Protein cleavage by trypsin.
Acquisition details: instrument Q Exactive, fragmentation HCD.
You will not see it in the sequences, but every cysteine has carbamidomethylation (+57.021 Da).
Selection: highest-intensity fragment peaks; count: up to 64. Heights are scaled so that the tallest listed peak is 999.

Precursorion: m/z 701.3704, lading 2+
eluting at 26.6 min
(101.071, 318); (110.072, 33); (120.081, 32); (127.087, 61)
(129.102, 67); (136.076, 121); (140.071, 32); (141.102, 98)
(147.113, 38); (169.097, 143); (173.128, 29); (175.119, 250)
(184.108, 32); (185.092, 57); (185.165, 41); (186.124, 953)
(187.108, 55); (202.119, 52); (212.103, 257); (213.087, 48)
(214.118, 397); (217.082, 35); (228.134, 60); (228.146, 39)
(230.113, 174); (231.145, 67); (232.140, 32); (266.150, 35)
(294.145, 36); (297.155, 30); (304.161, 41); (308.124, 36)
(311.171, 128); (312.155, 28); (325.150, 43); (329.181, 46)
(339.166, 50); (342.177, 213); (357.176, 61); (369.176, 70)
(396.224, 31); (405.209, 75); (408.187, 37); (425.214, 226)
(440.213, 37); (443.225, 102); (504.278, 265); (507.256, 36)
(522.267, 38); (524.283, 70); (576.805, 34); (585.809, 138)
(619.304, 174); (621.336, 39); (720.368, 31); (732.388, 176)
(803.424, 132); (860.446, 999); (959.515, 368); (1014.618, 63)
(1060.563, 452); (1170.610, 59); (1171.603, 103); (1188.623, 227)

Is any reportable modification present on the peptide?
No reportable modification.

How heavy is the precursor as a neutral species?
Evaluating 2 × (m/z − 1.00728) gives 1400.726 Da.

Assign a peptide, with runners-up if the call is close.
NVQTVGAIDVTER [very high, 99%]

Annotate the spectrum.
[(101.071, "immonium Q"), (175.119, "y1"), (186.124, "a2"), (202.119, "internal QT-CO"), (212.103, "internal QT-H2O"), (214.118, "b2"), (228.134, "internal VQ"), (230.113, "internal QT"), (304.161, "y2"), (311.171, "internal VQT-H2O"), (325.150, "b3-NH3"), (329.181, "internal VQT"), (342.177, "b3"), (357.176, "internal GAID"), (405.209, "y3"), (425.214, "b4-H2O"), (443.225, "b4"), (504.278, "y4"), (522.267, "y10-NH3++"), (524.283, "b5-H2O"), (585.809, "y11-H2O++"), (619.304, "y5"), (732.388, "y6"), (803.424, "y7"), (860.446, "y8"), (959.515, "y9"), (1060.563, "y10"), (1170.610, "y11-H2O"), (1171.603, "y11-NH3"), (1188.623, "y11")]

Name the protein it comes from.
Hydrogenase, Fe-only (Cthe_0342, A3DCA1, Acetivibrio thermocellus), residues 160 to 172.